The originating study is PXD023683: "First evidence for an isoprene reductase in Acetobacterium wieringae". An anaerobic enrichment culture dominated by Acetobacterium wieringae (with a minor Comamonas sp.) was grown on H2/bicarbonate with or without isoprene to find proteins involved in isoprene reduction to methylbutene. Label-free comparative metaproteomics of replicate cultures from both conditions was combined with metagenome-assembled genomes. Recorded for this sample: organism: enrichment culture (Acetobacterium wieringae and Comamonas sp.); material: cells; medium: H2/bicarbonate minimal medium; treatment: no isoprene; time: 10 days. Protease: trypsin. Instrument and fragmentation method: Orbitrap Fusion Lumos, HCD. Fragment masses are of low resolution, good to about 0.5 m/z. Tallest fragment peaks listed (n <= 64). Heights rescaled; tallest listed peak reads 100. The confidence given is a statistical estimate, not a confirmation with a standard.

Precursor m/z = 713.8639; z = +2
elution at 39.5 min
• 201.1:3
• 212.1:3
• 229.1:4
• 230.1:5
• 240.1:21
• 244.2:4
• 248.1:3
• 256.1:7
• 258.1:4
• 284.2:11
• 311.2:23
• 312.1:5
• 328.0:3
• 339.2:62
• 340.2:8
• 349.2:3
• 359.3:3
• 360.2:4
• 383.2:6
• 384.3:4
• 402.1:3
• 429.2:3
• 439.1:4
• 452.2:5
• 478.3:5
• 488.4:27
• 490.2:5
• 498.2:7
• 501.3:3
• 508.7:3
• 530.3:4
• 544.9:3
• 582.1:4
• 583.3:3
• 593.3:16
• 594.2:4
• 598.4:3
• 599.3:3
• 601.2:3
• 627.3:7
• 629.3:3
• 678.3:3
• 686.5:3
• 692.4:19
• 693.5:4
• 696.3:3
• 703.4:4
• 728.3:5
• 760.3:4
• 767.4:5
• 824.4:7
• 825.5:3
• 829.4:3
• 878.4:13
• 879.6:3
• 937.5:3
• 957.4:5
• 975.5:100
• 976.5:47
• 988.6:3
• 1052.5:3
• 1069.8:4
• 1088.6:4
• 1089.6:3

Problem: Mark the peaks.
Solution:
- y2, 248.1
- y3, 349.2
- y4, 478.3
- y5, 593.3
- y6, 692.4
- y7, 878.4
- y8, 975.5
- y8^2, 488.4
- y9, 1088.6
- b2, 240.1
- b3, 339.2
- b4, 452.2
- y8-H2O, 957.4
- a2, 212.1
- a3, 311.2
- y5 13C, 594.2
- y6 13C, 693.5
- y7 13C, 879.6
- y8 13C, 976.5
- y9 13C, 1089.6

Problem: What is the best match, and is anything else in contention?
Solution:
1. [Gln->pyro-Glu]-QQVLPWVDETTK, very high

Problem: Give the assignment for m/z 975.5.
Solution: The signal at m/z 975.5 corresponds to y8, namely the last 8 residues (PWVDETTK), charge 1+.

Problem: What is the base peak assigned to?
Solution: The annotation at m/z 975.5 is y8, which stands for the last 8 residues (PWVDETTK), charge 1+.

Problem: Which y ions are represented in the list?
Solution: y2, y3, y4, y5, y6, y7, y8 and y9.